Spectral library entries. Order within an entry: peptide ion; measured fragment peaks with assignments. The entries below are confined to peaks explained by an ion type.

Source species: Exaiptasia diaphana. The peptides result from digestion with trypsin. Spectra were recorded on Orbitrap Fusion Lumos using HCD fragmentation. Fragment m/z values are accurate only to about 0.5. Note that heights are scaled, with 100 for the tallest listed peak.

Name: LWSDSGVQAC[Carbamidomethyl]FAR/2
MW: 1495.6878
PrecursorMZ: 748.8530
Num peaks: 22
120.09 15 immonium F
159.03 32 immonium W
175.19 19 y1
229.06 11 y2-17
246.12 11 y2
272.11 44 a2
300.15 35 b2
393.18 9 y3
553.18 15 y4
624.28 23 y5
717.29 9 a7
752.29 43 y6
753.34 18 y6 isotope
851.37 14 y7
908.36 33 y8
909.33 17 y8 isotope
995.40 41 y9
996.36 22 y9 isotope
1110.36 28 y10
1111.36 16 y10 isotope
1197.44 100 y11
1198.39 65 y11 isotope
Conf.: secure, 99%

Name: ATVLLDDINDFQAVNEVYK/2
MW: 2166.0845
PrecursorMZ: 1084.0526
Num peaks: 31
136.12 9 immonium Y
147.13 13 y1
155.07 10 b2-18
173.11 12 b2
244.11 13 a3
254.13 100 b3-18
272.14 31 b3
310.18 29 y2
357.19 18 a4
367.18 13 b4-18
385.21 42 b4
386.19 9 b4 isotope
409.21 17 y3
470.22 9 a5
480.20 15 b5-18
498.27 12 b5
538.23 14 y4
635.25 9 y5-17
652.27 45 y5
653.24 12 y5 isotope
710.24 10 b7-18
728.27 11 b7
751.32 24 y6
752.30 9 y6 isotope
822.32 30 y7
950.40 17 y8
1097.41 27 y9
1098.41 12 y9 isotope
1212.43 14 y10
1326.48 24 y11
1327.45 14 y11 isotope
Conf.: secure, 99%

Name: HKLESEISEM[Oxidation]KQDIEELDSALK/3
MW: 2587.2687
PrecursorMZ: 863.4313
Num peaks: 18
129.10 100 y1-18
147.15 50 y1
248.10 22 b2-18
266.17 35 b2
418.23 29 y4
724.35 22 b6
768.45 26 y13^2+
786.47 25 b13^2+
837.34 30 b7
842.93 51 b14^2+
857.52 38 p-18^3+
904.35 31 y8
1017.47 27 y9
1053.43 33 b9
1132.57 46 y10
1133.54 33 y10 isotope
1162.54 34 y20^2+
1260.44 21 y11
Conf.: secure, 99%

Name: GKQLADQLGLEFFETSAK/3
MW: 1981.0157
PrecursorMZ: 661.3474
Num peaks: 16
120.11 100 immonium F
147.07 33 y1
200.04 24 y2-18
201.07 30 y2-17
406.14 31 y4
427.25 24 b4
535.22 31 y5
682.17 54 y6
741.25 31 b7
829.29 61 y7
911.35 33 b9
958.28 59 y8
959.34 36 y8 isotope
963.40 32 y17^2+
1128.39 45 y10
1129.40 27 y10 isotope
Conf.: secure, 99%

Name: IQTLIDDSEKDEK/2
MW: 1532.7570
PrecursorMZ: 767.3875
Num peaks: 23
129.05 87 y1-18
147.13 96 y1
225.10 37 b2-17
242.11 97 b2
276.10 40 y2
325.17 42 b3-18
343.10 58 b3
456.26 27 b4
502.11 35 y4-17
519.16 70 y4
520.13 26 y4 isotope
647.19 27 y11^2+
710.93 34 y12^2+
735.20 52 y6
758.06 53 p-18^2+
850.33 90 y7
965.29 98 y8
966.35 43 y8 isotope
1078.37 100 y9
1079.41 55 y9 isotope
1191.44 40 y10
1292.45 67 y11
1293.49 40 y11 isotope
Conf.: secure, 99%

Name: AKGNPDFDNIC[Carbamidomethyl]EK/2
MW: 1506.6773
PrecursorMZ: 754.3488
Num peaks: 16
129.09 100 y1-18
147.01 38 y1
200.08 29 b2
240.10 18 b3-17
258.13 18 y2-18
276.10 22 y2
371.07 20 b4
436.12 23 y3
569.42 26 y9^2+
663.24 37 y5
745.01 94 p-18^2+
925.26 21 y7
1023.39 18 y8-17
1137.34 71 y9
1138.35 38 y9 isotope
1308.46 18 y11
Conf.: secure, 99%